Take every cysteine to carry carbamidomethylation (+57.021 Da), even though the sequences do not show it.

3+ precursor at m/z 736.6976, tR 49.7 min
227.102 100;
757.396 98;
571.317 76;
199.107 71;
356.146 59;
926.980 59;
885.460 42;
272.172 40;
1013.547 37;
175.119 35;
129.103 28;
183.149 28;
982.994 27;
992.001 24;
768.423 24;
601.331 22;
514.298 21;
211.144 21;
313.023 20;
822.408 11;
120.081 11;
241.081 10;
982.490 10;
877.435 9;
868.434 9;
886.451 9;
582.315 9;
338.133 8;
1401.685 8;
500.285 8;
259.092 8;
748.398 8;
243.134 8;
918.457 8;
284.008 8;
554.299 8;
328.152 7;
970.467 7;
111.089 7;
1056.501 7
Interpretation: PEEPLLEEEEKQWGPLER
Match confidence: 90%
Chemical formula: C98H150N24O34; Precursor error: -1.7 ppm; From protein: Reticulon-2 (RTN2, O75298); Taxon: Homo sapiens
Identified fragments: [(175.119, "y1+"), (183.149, "internal PL-CO"), (199.107, "a2+"), (211.144, "internal PL"), (227.102, "b2+"), (241.081, "internal EE-H2O"), (243.134, "internal LE"), (259.092, "internal EE"), (328.152, "a3+"), (338.133, "b3-H2O+"), (356.146, "b3+"), (514.298, "y4+"), (554.299, "y5-NH3+"), (571.317, "y5+"), (582.315, "internal PLLEE"), (757.396, "y6+"), (868.434, "y7-NH3+"), (885.460, "y7+"), (918.457, "y15-NH3++"), (926.980, "y15++"), (982.490, "y16-H2O++"), (982.994, "y16-NH3++"), (1013.547, "y8+")]

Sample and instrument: The sample comes from Homo sapiens. The experiment used HCD for fragmentation.